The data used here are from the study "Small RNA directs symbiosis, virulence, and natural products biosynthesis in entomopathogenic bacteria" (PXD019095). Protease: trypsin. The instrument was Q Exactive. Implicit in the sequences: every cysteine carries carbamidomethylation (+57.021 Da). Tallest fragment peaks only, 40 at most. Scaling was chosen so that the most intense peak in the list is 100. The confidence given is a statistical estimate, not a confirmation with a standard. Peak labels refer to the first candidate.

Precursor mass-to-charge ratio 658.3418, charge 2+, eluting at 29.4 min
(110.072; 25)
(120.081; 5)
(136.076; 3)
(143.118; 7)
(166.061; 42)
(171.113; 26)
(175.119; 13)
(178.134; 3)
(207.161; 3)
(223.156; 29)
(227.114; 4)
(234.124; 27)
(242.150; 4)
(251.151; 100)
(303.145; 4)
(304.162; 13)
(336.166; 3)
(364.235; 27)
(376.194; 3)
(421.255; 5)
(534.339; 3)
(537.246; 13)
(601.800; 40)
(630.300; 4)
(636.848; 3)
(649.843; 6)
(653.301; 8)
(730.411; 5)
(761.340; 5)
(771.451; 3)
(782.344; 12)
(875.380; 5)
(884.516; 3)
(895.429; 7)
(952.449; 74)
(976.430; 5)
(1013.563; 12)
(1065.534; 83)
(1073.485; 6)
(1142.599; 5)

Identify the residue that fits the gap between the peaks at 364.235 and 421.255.
A gap of 57.020 fits glycine (G), residue mass 57.021.

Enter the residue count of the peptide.
12 residues long.

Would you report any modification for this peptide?
Negative.

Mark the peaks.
{"y1 +R": 175.119, "y4 +SGG": 376.194, "y6 +NY": 653.301, "y7 +E": 782.344, "y8 +L": 895.429, "y9 +G": 952.449, "y10 +I": 1065.534, "y11(2+) +H": 601.800, "b2 +IH": 251.151, "b3 +I": 364.235, "b4 +G": 421.255, "b5 +L": 534.339, "a2": 223.156, "internal IG-28": 143.118, "internal IG": 171.113, "immonium H": 110.072, "immonium Y": 136.076}

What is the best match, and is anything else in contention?
IHIGLENYSGGR
ID confidence: confident

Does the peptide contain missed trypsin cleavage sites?
The peptide contains none.

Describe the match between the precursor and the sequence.
The error is +0.8 ppm relative to the theoretical m/z of 658.3413.

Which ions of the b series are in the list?
b2, b3, b4 and b5.

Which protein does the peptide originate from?
tRNA uridine 5-carboxymethylaminomethyl modification enzyme MnmG (mnmG, Q7NA86), residues 163 to 174.